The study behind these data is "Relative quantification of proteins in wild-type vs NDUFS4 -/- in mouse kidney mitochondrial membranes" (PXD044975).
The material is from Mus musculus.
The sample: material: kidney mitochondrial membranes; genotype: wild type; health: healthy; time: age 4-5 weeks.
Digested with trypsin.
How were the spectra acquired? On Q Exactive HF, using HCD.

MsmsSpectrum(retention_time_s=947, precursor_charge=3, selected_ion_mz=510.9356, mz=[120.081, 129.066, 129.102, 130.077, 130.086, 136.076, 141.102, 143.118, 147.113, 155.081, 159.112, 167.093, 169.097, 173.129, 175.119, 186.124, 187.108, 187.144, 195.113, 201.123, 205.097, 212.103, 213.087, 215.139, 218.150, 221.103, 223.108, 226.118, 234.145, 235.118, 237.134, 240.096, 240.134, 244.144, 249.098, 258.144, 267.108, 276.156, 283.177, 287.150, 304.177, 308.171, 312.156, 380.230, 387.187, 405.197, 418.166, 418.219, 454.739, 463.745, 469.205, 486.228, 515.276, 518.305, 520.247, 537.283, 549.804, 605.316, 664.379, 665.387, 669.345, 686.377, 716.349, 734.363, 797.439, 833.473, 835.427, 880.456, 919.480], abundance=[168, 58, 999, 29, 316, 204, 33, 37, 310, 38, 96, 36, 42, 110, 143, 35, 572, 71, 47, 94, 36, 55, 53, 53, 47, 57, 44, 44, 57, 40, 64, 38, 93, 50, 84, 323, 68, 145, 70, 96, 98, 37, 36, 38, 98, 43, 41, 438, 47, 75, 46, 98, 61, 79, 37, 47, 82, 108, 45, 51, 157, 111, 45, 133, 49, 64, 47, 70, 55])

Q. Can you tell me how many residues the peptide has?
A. It has 13 residues.

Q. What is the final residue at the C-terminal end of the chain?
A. Lysine, written K.

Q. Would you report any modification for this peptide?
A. No modifications to list.

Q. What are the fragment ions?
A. y1 +K 147.113; y2 +E 276.156; y3 +E 405.197; y5 +SL 605.316; y6 +E 734.363; y8 +GK 919.480; b2 +FR 304.177; b3 +N 418.219; b4 +P 515.276; b4^2+ 258.144; b6 +PG 669.345; b7 +K 797.439; b8^2+ +E 463.745; y1-18 129.102; y1-17 130.086; y3-18 387.187; y6-18 716.349; b2-17 287.150; b8-18^2+ 454.739; int(PGK) 283.177; int(PPGK) 380.230; immonium F 120.081

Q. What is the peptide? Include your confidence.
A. FRNPPGKESLEEK 99%

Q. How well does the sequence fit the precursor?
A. By calculation the m/z is 510.9352, which means an error of +0.8 ppm.

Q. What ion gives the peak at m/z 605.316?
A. The peak at m/z 605.316 is assigned to y5, which represents the last 5 residues (SLEEK), charge 1+.

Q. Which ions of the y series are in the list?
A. y1, y2, y3, y5, y6 and y8.

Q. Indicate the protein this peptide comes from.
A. Cell cycle control protein 50A (Tmem30a, Q8VEK0), residues 216 to 228.